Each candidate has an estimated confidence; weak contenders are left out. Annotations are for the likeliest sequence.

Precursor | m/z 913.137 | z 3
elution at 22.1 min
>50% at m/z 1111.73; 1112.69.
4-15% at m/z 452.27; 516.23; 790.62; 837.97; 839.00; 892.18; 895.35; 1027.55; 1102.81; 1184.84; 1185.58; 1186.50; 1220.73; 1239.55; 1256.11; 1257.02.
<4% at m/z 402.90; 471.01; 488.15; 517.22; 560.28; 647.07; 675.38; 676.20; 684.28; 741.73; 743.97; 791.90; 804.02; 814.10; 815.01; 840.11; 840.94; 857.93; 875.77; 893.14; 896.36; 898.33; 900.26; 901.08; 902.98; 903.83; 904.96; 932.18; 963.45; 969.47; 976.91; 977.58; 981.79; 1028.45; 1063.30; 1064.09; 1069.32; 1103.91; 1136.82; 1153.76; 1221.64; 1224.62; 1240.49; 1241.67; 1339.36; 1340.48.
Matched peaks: y18++ (976.91); y19++ (1027.55); y21++ (1111.73); y22++ (1184.84); y23++ (1220.73); y24++ (1256.11); y24+++ (837.97); b5 (516.23); b24++ (1239.55); b18-H2O++ (892.18); b5 M+1 (517.22)
Top hit: ILAAM[Oxidation]PATNYNGVIGNIAFDDKGDLK
ID confidence: 99%
Mods: oxidation on M5
Calculated monoisotopic mass: 2736.3793 Da
Backbone bonds with an ion: 7 of 25
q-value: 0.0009
Observed mass: 2736.389 Da
Residues whose order the peaks leave open: P6-A7, N9-D24, L25-K26

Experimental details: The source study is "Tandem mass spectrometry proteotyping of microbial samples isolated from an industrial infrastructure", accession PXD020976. The enzyme used for digestion was trypsin. Spectra were acquired on LTQ Orbitrap. Low-resolution MS/MS; allow 0.5 m/z on fragment masses.